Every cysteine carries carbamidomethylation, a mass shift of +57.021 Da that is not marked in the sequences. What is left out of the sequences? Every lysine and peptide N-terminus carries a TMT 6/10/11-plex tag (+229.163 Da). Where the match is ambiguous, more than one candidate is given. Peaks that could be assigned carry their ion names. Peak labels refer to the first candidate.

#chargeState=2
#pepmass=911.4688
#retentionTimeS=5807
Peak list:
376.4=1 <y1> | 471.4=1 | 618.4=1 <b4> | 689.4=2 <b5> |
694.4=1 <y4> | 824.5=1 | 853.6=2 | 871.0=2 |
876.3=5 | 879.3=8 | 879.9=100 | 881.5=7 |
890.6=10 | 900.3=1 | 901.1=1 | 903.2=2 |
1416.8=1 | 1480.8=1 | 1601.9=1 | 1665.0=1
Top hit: IGAFAYM(ox)ECSAK
Conf.: 0.90
Modifications: oxidation on M7; Precursor mass error: +1.3 ppm; Backbone bonds with an ion: 4 of 11; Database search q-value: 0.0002; Protein: Rho-related protein racB (PAPYR_7074, A0ABQ8UFD9); Precursor neutral mass: 1820.923 Da; Order taken from the database: I1-F4, Y6-E8, C9-A11

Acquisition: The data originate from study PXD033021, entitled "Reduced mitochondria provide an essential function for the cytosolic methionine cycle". This one is from Paratrimastix pyriformis. Cleavage enzyme: trypsin. The peptide ions were fragmented by CID; the mass spectrometer was Orbitrap Fusion. MS2 resolution: low (0.5 m/z tolerance).